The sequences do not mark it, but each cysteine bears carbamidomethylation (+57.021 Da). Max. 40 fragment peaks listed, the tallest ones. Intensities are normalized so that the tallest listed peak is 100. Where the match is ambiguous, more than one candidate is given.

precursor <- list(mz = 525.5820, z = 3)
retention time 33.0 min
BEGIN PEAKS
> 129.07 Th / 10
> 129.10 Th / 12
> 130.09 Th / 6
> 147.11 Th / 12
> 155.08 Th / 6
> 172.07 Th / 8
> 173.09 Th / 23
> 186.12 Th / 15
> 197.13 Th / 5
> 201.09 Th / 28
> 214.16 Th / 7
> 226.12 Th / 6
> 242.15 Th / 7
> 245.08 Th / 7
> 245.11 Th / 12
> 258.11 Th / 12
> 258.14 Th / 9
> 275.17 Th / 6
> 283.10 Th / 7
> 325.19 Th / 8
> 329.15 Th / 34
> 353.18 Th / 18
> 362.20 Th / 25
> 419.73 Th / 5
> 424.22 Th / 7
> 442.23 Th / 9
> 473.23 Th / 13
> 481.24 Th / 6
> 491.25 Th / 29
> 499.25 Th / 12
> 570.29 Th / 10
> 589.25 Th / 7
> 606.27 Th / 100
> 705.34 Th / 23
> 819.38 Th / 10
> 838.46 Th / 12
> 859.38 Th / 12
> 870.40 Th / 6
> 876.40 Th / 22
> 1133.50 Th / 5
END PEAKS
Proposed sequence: AEQLGAEGNVDESQK (99%)
Chemical formula: C63H103N19O28; Calculated monoisotopic mass: 1573.7220 Da; Bond coverage: 13 of 14; Protein: Putative RNA-binding protein Luc7-like 1 (LUC7L, Q9NQ29); Location: 140-154; Taxon: Homo sapiens; Neutral mass: 1573.724 Da; Residues the ladder does not order: A1-E2
Ion assignments: 129.07 (int. GA); 129.10 (y(1)-H2O); 130.09 (y(1)-NH3); 147.11 (y(1)); 172.07 (int. GN); 173.09 (a(2)); 201.09 (b(2)); 214.16 (int. QL-CO); 242.15 (int. QL); 245.08 (int. DE); 258.11 (int. EQ); 258.14 (y(2)-NH3); 275.17 (y(2)); 329.15 (b(3)); 362.20 (y(3)); 424.22 (b(4)-H2O); 442.23 (b(4)); 473.23 (y(4)-H2O); 481.24 (b(5)-H2O); 491.25 (y(4)); 499.25 (b(5)); 570.29 (b(6)); 589.25 (y(5)-NH3); 606.27 (y(5)); 705.34 (y(6)); 819.38 (y(7)); 859.38 (y(8)-NH3); 870.40 (b(9)); 876.40 (y(8)); 1133.50 (y(11))

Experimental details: The biological source of the sample is Homo sapiens. Proteins were proteolysed with trypsin. Fragmentation = HCD.